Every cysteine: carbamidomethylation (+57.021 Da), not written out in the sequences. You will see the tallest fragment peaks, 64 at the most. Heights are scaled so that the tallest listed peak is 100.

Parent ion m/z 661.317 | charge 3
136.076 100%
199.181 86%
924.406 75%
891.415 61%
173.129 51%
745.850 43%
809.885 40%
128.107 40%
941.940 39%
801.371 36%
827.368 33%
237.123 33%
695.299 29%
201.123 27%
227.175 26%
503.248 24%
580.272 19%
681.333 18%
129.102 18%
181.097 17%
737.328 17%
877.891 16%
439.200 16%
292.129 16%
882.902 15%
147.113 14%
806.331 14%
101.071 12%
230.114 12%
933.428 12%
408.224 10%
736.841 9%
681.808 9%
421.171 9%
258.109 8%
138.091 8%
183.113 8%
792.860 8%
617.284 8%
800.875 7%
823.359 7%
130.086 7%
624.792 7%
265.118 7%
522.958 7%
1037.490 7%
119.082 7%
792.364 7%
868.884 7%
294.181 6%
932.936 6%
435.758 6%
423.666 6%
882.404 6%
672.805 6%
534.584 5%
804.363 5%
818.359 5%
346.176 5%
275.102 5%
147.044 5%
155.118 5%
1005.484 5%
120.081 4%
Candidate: VTYQELQDRCQREEK (0.99)
Modified residues: only the fixed ones; Theoretical neutral mass: 1980.9323 Da; Cleavages seen: 8 of 14; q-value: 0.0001; Taxon: Mus musculus; Neutral mass: 1980.929 Da; Residues whose order the peaks leave open: Q7-D8, R9-E14
Assigned peaks: [(101.071, "imm Q"), (129.102, "y1-H2O"), (130.086, "y1-NH3"), (136.076, "imm Y"), (147.113, "y1"), (173.129, "a2"), (183.113, "b2-H2O"), (201.123, "b2"), (230.114, "int(QE-CO)"), (237.123, "int(TY-CO)"), (258.109, "int(QE)"), (265.118, "int(TY)"), (292.129, "int(YQ)"), (346.176, "b3-H2O"), (421.171, "int(YQE)"), (503.248, "y7^2"), (624.792, "y9^2"), (681.333, "y10^2"), (745.850, "y11^2"), (800.875, "y12-H2O^2"), (801.371, "y12-NH3^2"), (809.885, "y12^2"), (882.404, "y13-H2O^2"), (882.902, "y13-NH3^2"), (891.415, "y13^2"), (932.936, "y14-H2O^2"), (933.428, "y14-NH3^2"), (941.940, "y14^2"), (1005.484, "y7")]

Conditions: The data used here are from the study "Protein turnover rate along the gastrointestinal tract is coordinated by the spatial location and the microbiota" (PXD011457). Species sampled: Mus musculus. The sample: fraction: SAX fraction pH 11. Protein digestion was performed with trypsin. Dissociation method: HCD.